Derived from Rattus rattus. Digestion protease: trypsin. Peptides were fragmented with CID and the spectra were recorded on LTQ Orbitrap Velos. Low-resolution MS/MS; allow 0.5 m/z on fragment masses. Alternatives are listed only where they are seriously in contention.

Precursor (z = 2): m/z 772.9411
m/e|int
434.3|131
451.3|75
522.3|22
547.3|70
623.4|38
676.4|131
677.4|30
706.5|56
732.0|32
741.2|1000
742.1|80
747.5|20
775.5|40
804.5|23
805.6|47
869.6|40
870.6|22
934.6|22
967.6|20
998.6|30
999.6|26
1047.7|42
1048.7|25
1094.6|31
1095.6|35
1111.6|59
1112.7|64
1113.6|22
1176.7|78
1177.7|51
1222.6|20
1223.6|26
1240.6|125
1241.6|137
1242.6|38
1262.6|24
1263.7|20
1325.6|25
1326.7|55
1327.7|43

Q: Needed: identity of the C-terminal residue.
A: Lysine (K)

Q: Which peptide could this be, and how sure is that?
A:
  [iTRAQ8plex]-ELEVM[Oxidation]TAK[iTRAQ8plex] - firm

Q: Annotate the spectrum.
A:
434.3	b(1)
676.4	b(3)
451.3	y(1)
1111.6	y(7)
775.5	b(4)
869.6	y(5)
623.4	y(3)
1094.6	b(7)
998.6	y(6)
677.4	b(3) 13C
522.3	y(2)
870.6	y(5) 13C
747.5	a(4)

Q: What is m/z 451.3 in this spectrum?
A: That peak, m/z 451.3, is y(1): the last residue (K), charge 1+.

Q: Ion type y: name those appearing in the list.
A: y1, y2, y3, y5, y6 and y7.

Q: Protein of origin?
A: Nuclear mitotic apparatus protein 1 (Numa1, F1LW91, Rattus norvegicus), residues 1498 to 1505.

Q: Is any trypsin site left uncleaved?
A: None present.